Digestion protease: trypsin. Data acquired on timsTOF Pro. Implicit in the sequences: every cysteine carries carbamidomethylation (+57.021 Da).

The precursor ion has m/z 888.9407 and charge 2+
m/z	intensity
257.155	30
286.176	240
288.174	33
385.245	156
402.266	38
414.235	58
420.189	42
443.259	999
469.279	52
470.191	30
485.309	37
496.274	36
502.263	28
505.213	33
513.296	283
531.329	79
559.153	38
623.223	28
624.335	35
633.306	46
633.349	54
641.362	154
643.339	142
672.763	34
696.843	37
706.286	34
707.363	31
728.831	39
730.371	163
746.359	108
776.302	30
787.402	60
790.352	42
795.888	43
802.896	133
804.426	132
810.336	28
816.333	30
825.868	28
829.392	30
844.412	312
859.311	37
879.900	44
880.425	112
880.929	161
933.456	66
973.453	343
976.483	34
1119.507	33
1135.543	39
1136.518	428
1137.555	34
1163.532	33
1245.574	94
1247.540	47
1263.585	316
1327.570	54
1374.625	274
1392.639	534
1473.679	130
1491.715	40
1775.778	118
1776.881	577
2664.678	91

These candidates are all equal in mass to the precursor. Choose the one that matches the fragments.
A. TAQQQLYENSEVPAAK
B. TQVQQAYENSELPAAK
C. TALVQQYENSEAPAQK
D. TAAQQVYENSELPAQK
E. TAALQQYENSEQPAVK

Answer C: TALVQQYENSEAPAQK. For the b and y ions, the match counts are 3 for A, 0 for B, 17 for C, 2 for D and 1 for E.

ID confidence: 99%
Identified fragments: 286.18: b3 | 385.25: b4 | 420.19: internal QQY | 443.26: y4 | 469.28: internal LVQQ | 485.31: a5 | 496.27: b5-NH3 | 513.30: b5 | 624.34: b6-NH3 | 641.36: b6 | 643.34: y6 | 730.37: y7 | 746.36: y13 2+ | 787.40: b7-NH3 | 802.90: y14 2+ | 804.43: b7 | 844.41: y8 | 880.43: precursor-NH3 2+ | 880.93: precursor-NH3 2+ isotope | 933.46: b8 | 973.45: y9 | 1119.51: y10-NH3 | 1136.52: y10 | 1245.57: b11-H2O | 1247.54: y11-NH3 | 1263.59: b11 | 1374.63: y12-H2O | 1392.64: y12 | 1473.68: y13-H2O | 1491.72: y13 | 1776.88: precursor